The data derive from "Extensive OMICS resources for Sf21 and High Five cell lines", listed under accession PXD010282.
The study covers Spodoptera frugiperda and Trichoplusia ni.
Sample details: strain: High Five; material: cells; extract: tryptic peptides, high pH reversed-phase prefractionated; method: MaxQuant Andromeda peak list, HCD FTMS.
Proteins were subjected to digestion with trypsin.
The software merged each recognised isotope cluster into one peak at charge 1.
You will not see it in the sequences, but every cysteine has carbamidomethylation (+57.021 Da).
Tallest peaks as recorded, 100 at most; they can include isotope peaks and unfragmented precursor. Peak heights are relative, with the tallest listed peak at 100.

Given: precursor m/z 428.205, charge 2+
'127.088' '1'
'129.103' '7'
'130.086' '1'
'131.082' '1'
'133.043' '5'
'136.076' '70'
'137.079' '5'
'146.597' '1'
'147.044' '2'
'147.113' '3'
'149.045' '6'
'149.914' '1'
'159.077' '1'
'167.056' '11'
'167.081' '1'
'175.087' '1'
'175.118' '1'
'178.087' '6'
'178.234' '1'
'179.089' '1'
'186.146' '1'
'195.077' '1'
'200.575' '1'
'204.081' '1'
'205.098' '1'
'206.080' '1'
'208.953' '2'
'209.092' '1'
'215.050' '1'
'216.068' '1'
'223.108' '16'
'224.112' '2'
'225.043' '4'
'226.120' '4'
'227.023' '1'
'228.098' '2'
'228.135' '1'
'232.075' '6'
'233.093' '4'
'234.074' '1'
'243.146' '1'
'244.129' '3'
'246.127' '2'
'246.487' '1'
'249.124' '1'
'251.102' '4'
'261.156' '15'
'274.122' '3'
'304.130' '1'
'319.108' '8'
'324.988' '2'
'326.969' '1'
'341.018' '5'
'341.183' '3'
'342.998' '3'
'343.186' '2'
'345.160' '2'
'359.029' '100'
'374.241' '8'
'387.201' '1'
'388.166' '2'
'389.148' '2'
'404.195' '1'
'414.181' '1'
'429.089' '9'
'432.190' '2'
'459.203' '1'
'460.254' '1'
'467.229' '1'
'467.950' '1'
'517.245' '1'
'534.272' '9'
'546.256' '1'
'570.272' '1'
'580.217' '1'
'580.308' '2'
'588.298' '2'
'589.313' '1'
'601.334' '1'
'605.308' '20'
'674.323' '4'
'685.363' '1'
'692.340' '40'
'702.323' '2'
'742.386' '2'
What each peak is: 129.103 (y1-H2O), 130.086 (y1-NH3), 131.082 (int SA-CO), 133.043 (imm. C(cam)), 136.076 (imm. Y), 137.079 (imm. Y 13C), 147.113 (y1), 159.077 (int SA), 204.081 (int AC-CO), 223.108 (a2), 224.112 (a2 13C), 228.135 (int LN), 232.075 (int AC), 233.093 (b2-H2O), 243.146 (y2-H2O), 244.129 (y2-NH3), 246.127 (int CL-CO), 251.102 (b2), 261.156 (y2), 274.122 (int CL), 304.130 (b3-H2O), 319.108 (int SAC), 345.160 (int ACL), 374.241 (y3), 388.166 (int CLN), 432.190 (int SACL), 459.203 (int ACLN), 517.245 (y4-NH3), 534.272 (y4), 605.308 (y5), 674.323 (y6-H2O), 692.340 (y6)
Proposed peptide: YSACLNK
Match probability: 0.99
Modified residues: only the fixed ones
Elemental formula: C36H58N10O12S
Calculated monoisotopic mass: 854.3956 Da
Matched intensity: 57%
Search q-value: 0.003
Protein's organism: Trichoplusia ni
Measured neutral mass: 854.395 Da
Order taken from the database: none